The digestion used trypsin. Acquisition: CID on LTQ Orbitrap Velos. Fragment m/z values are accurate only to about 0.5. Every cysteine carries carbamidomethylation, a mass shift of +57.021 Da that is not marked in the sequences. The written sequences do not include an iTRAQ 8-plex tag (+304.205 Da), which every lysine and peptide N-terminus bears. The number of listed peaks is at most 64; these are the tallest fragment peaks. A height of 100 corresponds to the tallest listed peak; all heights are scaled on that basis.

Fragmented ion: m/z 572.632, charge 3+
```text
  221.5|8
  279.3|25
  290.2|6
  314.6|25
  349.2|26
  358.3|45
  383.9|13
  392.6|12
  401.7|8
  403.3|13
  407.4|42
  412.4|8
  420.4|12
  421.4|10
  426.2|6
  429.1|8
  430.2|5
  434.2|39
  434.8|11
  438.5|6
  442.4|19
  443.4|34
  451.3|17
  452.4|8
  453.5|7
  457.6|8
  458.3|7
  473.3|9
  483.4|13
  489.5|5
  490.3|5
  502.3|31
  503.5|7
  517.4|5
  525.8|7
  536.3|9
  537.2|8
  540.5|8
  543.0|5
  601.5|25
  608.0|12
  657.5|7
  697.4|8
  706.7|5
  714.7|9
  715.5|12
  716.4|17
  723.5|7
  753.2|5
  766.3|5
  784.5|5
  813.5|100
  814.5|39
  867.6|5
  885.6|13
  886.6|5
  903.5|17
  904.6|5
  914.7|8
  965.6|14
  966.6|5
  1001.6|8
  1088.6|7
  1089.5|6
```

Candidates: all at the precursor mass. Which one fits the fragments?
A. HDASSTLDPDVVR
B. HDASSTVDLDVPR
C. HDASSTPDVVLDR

HDASSTPDVVLDR, candidate C.

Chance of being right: 0.99
Annotation: 290.2 (y2) | 403.3 (y3) | 502.3 (y4) | 601.5 (y5) | 716.4 (y6) | 813.5 (y7) | 407.4 (y7++) | 914.7 (y8) | 1001.6 (y9) | 1088.6 (y10) | 442.4 (b1) | 279.3 (b2++) | 314.6 (b3++) | 715.5 (b4) | 358.3 (b4++) | 903.5 (b6) | 608.0 (b9++) | 657.5 (b10++) | 697.4 (b4-H2O) | 784.5 (b5-H2O) | 443.4 (b6-H2O++) | 503.5 (y4 iso1) | 814.5 (y7 iso1) | 904.6 (b6 iso1) | 1089.5 (y10 iso1)